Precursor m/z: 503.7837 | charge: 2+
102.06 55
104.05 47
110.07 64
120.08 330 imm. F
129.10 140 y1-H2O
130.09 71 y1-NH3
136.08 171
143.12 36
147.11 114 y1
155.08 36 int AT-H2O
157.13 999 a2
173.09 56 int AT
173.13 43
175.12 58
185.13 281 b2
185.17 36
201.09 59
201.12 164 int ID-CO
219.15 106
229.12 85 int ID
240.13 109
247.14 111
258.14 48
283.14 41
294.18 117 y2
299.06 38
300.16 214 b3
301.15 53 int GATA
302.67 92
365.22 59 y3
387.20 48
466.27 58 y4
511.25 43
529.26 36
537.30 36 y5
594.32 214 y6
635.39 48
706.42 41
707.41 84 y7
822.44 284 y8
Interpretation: AIDLGATAFK
Conf.: 0.99
PTMs: none
Chemical formula: C46H75N11O14
Bond coverage: 8 of 9
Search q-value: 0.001
Order taken from the database: A1-I2

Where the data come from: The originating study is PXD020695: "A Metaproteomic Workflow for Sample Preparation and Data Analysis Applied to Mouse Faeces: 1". Sample conditions: organism: mouse gut metagenome; material: faeces. Digestion of the proteins employed trypsin. Peptides were fragmented with HCD and the spectra were recorded on Q Exactive HF.